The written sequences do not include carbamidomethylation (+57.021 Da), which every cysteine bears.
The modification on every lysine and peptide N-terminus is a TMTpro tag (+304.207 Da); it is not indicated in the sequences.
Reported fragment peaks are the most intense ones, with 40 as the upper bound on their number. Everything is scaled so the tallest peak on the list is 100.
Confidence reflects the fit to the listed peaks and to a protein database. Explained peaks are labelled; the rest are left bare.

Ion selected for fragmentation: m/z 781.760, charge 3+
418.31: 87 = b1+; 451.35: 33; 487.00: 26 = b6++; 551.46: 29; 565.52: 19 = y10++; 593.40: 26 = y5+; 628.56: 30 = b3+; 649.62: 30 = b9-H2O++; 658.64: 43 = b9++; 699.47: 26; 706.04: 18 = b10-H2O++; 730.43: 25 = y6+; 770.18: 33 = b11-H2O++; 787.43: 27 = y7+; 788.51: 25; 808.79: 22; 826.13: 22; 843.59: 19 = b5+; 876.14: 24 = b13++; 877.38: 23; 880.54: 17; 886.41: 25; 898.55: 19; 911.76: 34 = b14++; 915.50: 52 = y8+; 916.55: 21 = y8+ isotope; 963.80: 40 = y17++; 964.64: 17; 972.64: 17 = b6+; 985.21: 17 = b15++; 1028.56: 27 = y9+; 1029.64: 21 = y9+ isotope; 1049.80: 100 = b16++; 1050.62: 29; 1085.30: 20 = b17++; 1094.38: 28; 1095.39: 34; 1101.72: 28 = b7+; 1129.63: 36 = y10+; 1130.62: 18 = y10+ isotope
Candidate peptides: {"IPLSQEEITLQGHAFEAR": "secure"}
Formula: C98[13C]7H168N26[15N]2O32
Theoretical neutral mass: 2342.2555 Da
Cleavages seen: 15 of 17
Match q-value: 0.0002
Taxon: Homo sapiens
Measured neutral mass: 2342.258 Da

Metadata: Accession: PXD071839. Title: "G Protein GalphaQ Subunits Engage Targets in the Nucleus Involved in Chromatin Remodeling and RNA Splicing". The sample is from Homo sapiens. The protease here was trypsin. The instrument in this experiment was Orbitrap Fusion; ions were fragmented by CID. Fragment m/z values are accurate only to about 0.5.